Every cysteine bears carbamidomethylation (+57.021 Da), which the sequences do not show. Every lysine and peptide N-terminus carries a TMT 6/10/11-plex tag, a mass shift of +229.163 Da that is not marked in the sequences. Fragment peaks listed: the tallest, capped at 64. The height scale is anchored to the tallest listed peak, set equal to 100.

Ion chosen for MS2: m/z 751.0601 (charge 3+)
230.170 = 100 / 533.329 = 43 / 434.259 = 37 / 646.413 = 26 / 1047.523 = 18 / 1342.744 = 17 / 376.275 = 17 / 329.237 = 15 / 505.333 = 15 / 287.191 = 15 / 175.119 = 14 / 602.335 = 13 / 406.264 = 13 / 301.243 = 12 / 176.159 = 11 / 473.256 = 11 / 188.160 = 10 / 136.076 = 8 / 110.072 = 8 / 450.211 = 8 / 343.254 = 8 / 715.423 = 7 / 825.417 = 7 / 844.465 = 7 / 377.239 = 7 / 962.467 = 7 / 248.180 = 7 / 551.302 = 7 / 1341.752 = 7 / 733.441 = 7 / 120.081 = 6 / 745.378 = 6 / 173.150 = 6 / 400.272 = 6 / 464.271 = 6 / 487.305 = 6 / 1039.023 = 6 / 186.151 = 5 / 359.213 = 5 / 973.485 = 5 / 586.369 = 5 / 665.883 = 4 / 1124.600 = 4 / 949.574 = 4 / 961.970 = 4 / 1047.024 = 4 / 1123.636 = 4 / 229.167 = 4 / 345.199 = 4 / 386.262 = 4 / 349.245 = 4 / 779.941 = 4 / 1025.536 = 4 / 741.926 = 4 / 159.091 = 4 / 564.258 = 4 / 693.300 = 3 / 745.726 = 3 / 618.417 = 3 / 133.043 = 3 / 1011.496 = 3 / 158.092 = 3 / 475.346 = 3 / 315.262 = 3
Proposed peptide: VASDLEEKVEENGSMR [confident]
Molecular formula: C88[13C]8H161N23[15N]2O34S; Intensity explained: 39%; Bond coverage: 12 of 15; From protein: Lipocalin/cytosolic fatty-acid binding domain-containing protein (A0A3Q2I444); Peptide ends: one end was not made by the enzyme; Residues whose order the peaks leave open: V9-E10, G13-M15
Assigned peaks: y1 +R (175.119), y4 +GSM (450.211), y5 +N (564.258), y6 +E (693.300), y12^2 (825.417), y15^2 +ASD (961.970), b1 +V (329.237), b2 +A (400.272), b3 +S (487.305), b4 +D (602.335), b5 +L (715.423), b6 +E (844.465), b7 +E (973.485), b8^2 +K (665.883), b10^2 +VE (779.941), b15^2 (1039.023), y1-NH3 (158.092), a1 (301.243), prec-NH3^3 (745.378), tag ion (230.170), y15^2 iso1 (962.467)

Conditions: Species of origin: Equus caballus. The study asks how the salivary proteome of horses changes with acute abdominal disease, to find possible biomarkers. Saliva from diseased horses and healthy horses was labelled with TMT 6-plex and run in multiplexed sets, each containing a pooled internal standard. Saliva collected by Salivette; acetone precipitation, DTT reduction, iodoacetamide alkylation, trypsin digestion, TMT 6-plex labelling with pooled internal standard; nano-LC (UltiMate 3000 RSLCnano) with Q Exactive Plus MS/MS. Sample conditions: material: saliva; mixed conditions: acute abdominal disease and healthy horses with pooled internal standard. Proteins were proteolysed with trypsin. Spectra were acquired on Q Exactive Plus.